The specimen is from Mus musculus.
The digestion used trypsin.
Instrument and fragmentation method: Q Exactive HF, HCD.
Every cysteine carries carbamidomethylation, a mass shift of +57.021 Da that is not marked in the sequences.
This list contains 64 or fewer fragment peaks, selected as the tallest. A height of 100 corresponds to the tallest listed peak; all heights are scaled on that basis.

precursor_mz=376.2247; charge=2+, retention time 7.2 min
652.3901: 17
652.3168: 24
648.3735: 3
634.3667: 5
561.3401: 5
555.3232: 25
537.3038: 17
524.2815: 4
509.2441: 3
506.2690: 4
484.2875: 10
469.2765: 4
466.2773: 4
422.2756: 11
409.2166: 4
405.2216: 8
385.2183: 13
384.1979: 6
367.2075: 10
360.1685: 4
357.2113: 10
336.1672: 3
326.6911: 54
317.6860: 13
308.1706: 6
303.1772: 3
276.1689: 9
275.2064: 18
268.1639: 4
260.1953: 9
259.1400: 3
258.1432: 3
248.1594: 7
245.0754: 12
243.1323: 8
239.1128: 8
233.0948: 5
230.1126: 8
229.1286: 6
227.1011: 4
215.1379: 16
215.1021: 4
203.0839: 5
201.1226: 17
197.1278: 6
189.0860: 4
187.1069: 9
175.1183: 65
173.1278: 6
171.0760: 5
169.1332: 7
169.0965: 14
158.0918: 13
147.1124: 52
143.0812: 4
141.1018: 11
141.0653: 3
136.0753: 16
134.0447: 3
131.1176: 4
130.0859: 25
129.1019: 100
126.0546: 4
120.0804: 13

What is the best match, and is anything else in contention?
VPAVHTK (prob. 99%)

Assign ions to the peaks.
y1 +K: 147.11
y2 +T: 248.16
y3 +H: 385.22
y4 +V: 484.29
y5 +A: 555.32
y6 2+ +P: 326.69
b2 +VP: 197.13
b3 +A: 268.16
y1-H2O: 129.10
y1-NH3: 130.09
y3-H2O: 367.21
y4-H2O: 466.28
y6-H2O: 634.37
y6-H2O 2+: 317.69
a2: 169.13
int. AVH: 308.17
int. PAVH: 405.22
int. AVHT: 409.22
int. PAVHT: 506.27

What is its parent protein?
Titin (Ttn, A2ASS6), residues 10118 to 10124.

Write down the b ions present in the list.
b2 and b3.